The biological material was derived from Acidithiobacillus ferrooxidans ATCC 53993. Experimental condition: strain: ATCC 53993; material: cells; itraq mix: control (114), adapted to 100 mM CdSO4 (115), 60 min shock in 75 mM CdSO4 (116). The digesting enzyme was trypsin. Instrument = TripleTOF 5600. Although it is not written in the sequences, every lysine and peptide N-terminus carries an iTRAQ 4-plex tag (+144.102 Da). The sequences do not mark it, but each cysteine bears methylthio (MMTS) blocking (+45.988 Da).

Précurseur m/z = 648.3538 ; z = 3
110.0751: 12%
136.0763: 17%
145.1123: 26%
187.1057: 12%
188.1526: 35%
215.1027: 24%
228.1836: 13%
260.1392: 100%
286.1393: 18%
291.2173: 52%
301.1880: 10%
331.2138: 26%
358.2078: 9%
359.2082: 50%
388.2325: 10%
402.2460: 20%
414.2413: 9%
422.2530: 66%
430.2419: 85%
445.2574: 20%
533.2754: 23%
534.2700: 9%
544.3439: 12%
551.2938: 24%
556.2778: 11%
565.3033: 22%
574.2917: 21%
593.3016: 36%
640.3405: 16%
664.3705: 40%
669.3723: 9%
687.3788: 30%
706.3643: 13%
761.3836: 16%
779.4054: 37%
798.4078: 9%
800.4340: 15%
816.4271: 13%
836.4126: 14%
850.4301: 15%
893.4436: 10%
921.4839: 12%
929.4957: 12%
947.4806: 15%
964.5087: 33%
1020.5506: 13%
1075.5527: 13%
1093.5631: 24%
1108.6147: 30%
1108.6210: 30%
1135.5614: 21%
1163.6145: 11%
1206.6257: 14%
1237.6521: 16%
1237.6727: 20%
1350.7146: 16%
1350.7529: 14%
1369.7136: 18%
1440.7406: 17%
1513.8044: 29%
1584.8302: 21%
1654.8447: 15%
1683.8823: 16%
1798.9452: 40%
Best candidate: DVAYLEGKDLEMK
Match confidence: near certain
Modified residues: only the fixed ones | Monoisotopic mass: 1942.0447 Da | Precursor error: -2.6 ppm | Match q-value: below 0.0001 | Neutral mass: 1942.040 Da
Peak identities: {"136.0763": "Y immonium", "260.1392": "b1", "291.2173": "y1", "331.2138": "a2", "359.2082": "b2", "388.2325": "int. KD", "402.2460": "a3", "422.2530": "y2", "430.2419": "b3", "534.2700": "y3-NH3", "551.2938": "y3", "565.3033": "a4", "574.2917": "int. EGKD", "593.3016": "b4", "640.3405": "b9++", "664.3705": "y4", "761.3836": "y5-H2O", "779.4054": "y5", "1108.6210": "y7", "1237.6727": "y8", "1350.7529": "y9", "1513.8044": "y10", "1584.8302": "y11"}